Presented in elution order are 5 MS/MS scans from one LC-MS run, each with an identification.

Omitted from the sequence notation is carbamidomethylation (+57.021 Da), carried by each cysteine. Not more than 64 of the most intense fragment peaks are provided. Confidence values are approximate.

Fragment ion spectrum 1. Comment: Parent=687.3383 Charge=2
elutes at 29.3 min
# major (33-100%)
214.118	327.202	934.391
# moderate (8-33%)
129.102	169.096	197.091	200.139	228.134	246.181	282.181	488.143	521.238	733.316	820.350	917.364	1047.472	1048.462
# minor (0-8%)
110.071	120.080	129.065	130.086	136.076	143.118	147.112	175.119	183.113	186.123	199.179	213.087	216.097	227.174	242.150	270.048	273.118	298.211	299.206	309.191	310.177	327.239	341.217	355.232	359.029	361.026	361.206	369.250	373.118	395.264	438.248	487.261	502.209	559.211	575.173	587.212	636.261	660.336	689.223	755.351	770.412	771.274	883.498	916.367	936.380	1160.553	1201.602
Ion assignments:
ion	m/z
b2	214.118
y8	934.391
b3	327.202
y6	733.316
y7	820.350
y9	1047.472
internal PDCD	488.143
y4	521.238
b2-NH3	197.091
internal NL	228.134
y2	246.181
y8-NH3	917.364
internal NL-CO	200.139
y1-H2O	129.102
y1	147.112
internal LL-CO	199.179
y10	1160.553
internal LL	227.174
a2	186.123
y1-NH3	130.086
internal NLL	341.217
y3	361.206
y5	636.261
internal PDCDV	587.212
internal PD	213.087
a3	299.206
internal PDC	373.118
b3-H2O	309.191
b3-NH3	310.177
What it could be:
  VNLLNSPDCDVK, 99%
Monoisotopic mass: 1372.6657 Da
Bond coverage: 10 of 11

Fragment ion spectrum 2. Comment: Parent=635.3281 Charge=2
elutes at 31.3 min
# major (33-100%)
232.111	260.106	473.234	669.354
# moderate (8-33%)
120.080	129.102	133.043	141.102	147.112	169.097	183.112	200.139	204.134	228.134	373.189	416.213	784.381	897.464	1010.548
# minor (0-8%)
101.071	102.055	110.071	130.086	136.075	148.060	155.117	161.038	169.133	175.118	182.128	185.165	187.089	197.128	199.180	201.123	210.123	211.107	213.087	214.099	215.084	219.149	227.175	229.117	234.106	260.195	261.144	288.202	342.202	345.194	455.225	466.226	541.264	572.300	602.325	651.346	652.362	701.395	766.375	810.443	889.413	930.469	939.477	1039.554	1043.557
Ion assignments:
ion	m/z
a2	232.111
b2	260.106
y7	669.354
y5	473.234
b3	373.189
y10	1010.548
y9	897.464
y1-H2O	129.102
y8	784.381
y1	147.112
y4	416.213
a1	133.043
y2	204.134
internal PVGPD	466.226
y5-H2O	455.225
y1-NH3	130.086
y7-H2O	651.346
a3	345.194
internal LD-CO	201.123
internal IL-CO	199.180
internal LD	229.117
y6	572.300
internal IL	227.175
internal PV-CO	169.133
internal PV	197.128
internal ILD	342.202
internal DP	213.087
y8-H2O	766.375
What it could be:
  CVILDPVGPDGK, 99%
Monoisotopic mass: 1268.6435 Da
Bond coverage: 9 of 11

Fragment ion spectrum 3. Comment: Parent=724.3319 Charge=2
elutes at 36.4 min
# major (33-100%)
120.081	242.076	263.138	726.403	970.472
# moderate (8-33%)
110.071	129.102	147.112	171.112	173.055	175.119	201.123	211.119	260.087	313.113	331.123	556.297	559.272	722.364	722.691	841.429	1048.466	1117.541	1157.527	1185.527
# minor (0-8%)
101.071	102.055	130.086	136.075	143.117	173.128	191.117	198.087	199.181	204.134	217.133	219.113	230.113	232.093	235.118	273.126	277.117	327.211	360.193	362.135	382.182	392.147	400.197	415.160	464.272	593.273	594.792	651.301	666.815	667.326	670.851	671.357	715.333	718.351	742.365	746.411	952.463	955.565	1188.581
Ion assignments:
ion	m/z
y2	263.138
b3-H2O	242.076
y6	726.403
y8	970.472
imm(F)	120.081
b4-H2O	313.113
b3	260.087
y9	1117.541
y7	841.429
b11	1185.527
imm(H)	110.071
b10	1048.466
b2	173.055
y4	556.297
a11	1157.527
y9 2+	559.272
internal GL	171.112
b4	331.123
y12 2+	666.815
y10 2+	594.792
a3	232.093
internal AF-CO	191.117
y8-H2O	952.463
internal GLRH	464.272
internal GL-CO	143.117
internal AF	219.113
y10	1188.581
internal GLR	327.211
imm(E)	102.055
y3	400.197
p-H2O 2+	715.333
internal FED	392.147
internal FE	277.117
internal HP	235.118
What it could be:
  DGSAFEDGLRHPF, 99%
Monoisotopic mass: 1446.6528 Da
Bond coverage: 10 of 12

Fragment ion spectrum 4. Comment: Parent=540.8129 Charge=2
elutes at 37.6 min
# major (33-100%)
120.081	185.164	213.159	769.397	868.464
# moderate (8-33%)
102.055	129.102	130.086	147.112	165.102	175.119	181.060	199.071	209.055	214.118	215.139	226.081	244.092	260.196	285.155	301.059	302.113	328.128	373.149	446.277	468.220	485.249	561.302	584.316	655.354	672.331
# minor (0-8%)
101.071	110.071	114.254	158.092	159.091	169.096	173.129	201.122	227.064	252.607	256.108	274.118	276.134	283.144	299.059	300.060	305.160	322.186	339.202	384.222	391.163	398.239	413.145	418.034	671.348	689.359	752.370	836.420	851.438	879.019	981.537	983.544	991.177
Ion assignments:
ion	m/z
a2	185.164
b2	213.159
imm(F)	120.081
y6	769.397
y7	868.464
y5	655.354
y3	485.249
internal VNA	285.155
y1	175.119
y4	584.316
y3-NH3	468.220
internal VN	214.118
y6-NH3	752.370
y2	322.186
y1-NH3	158.092
y7-NH3	851.438
internal VNAV	384.222
y2-NH3	305.160
internal LVNA	398.239
What it could be:
  VLVNAVYFR, 99%
Monoisotopic mass: 1079.6128 Da
Bond coverage: 7 of 8

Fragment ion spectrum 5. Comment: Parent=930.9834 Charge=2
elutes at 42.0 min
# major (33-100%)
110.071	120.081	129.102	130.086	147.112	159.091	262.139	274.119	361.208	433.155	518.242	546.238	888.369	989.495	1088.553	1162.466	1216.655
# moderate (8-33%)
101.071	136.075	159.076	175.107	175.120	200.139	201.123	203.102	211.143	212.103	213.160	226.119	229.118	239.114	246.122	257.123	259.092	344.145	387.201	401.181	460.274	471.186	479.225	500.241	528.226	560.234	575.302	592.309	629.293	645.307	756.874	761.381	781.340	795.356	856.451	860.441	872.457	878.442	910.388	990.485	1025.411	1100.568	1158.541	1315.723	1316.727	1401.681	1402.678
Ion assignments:
ion	m/z
y1-H2O	129.102
b4	433.155
y2	262.139
y1	147.112
y1-NH3	130.086
y3	361.208
y10	1216.655
y9	1088.553
imm(W)	159.091
a5	518.242
b5	546.238
y8	989.495
b2	203.102
y4	460.274
y6	761.381
y11 isotope	1316.727
y11	1315.723
b5-H2O	528.226
y5	575.302
internal DI	229.118
a2	175.107
b6	645.307
b12 isotope	1402.678
b12	1401.681
internal DDI	344.145
y7	860.441
internal VWD	401.181
internal DI-CO	201.123
internal IV	213.160
What it could be:
  TTDDIVKVEVWDVVDK, 99%
Monoisotopic mass: 1859.9517 Da
Bond coverage: 13 of 15
Likely interfering peptide: SWLWQHDEPCYWR, charge 2, m/z 931.91; its peaks: y1 175.120, b2 274.119, b3 387.201, y5 781.340, y6 910.388, y7 1025.411, y8 1162.466

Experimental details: The sample was obtained from Homo sapiens. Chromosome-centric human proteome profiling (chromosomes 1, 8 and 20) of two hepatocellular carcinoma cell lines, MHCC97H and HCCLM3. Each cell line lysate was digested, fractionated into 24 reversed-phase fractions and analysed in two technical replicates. Sample details: run type: fraction series; strain: HCCLM3; material: cells; health: hepatocellular carcinoma; method: Q Exactive, data-dependent LC-MS/MS. Fragmentation was carried out by HCD.